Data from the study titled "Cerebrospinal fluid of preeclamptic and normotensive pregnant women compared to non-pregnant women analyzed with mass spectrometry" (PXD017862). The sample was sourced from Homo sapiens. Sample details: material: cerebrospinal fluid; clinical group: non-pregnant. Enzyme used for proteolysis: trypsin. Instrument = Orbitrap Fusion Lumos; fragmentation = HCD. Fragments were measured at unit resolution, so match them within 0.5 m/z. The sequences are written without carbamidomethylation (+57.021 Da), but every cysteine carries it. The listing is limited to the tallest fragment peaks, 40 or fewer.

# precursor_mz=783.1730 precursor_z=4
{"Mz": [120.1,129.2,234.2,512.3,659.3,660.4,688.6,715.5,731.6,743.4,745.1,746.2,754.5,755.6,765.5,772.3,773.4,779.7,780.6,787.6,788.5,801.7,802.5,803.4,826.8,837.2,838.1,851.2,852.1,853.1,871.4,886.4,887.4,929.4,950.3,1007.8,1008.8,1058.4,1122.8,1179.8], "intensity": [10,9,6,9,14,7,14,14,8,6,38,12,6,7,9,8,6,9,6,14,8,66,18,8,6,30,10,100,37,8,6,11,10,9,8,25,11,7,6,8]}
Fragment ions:
Imm-F: 120.1
y1-H2O: 129.2
y2: 234.2
y4: 512.3
y5: 659.3
y5 isotope: 660.4
b11++: 688.6
y12++: 715.5
b6: 731.6
b12++: 745.1
y6-H2O: 754.5
y6: 772.3
b13++: 801.7
b14++: 851.2
y7: 886.4
b16++: 950.3
b17++: 1007.8
b18++: 1058.4
b19++: 1122.8
b20++: 1179.8
Candidates: {"TIVRFNRPFLMIIVPTDTQ(deam)NIFFMSK": 0.55, "TIVRFNRPFLMIIVPTDTQN(deam)IFFMSK": 0.25, "TIVRFNRPFLMIIVPTDTQNIFFMSK as its M+1 isotope": 0.05}
From protein: Alpha-1-antichymotrypsin (SERPINA3, P01011) | Protein's organism: Homo sapiens | Precursor neutral mass: 3128.663 Da